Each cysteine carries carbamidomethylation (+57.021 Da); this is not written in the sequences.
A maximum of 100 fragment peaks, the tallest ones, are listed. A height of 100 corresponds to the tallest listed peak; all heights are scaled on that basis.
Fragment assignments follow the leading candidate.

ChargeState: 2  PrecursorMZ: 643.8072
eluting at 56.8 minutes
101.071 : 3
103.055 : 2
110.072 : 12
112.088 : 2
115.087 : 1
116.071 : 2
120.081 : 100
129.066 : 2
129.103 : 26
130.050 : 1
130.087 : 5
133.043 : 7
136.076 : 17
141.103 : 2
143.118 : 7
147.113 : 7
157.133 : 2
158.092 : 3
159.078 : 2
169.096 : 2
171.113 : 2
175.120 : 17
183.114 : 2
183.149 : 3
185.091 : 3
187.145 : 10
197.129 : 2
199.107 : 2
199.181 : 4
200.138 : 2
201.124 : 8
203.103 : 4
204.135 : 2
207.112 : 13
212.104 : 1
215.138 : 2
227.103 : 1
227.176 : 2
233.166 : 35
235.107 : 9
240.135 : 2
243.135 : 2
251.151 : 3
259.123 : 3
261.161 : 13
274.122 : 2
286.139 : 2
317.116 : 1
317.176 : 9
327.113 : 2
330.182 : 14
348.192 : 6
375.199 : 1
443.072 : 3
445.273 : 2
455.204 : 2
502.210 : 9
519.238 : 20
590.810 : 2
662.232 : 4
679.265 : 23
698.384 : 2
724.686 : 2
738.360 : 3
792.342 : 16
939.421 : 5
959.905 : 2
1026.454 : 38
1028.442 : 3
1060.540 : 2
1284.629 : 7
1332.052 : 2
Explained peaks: 175.12 y1 +R; 519.24 y4 +PSC; 679.27 y5 +C; 792.34 y6 +I; 939.42 y7 +F; 1026.45 y8 +S; 261.16 b2 +FL; 348.19 b3 +S; 158.09 y1-NH3; 502.21 y4-NH3; 662.23 y5-NH3; 330.18 b3-H2O; 233.17 a2; 183.11 int(LS-H2O); 185.09 int(PS); 201.12 int(LS); 207.11 int(SF-CO); 235.11 int(SF); 274.12 int(IC); 112.09 imm. R-NH3; 120.08 imm. F; 133.04 imm. C(cam)
Match: FLSFICPSCR [confident, 99%]
Error: +4.0 ppm | Matched intensity: 65% | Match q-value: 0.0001 | Protein match: CpXC domain-containing protein (FUT82_12245, A0A0B7GRJ7) | Location: 36-45 | Neutral mass: 1285.600 Da | Residues the ladder does not order: F1-L2, P7-C9

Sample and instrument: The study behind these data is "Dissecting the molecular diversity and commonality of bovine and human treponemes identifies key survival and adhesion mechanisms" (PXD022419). Experimental condition: material: cell pellet. The protease used was trypsin. Spectra were acquired on Q Exactive.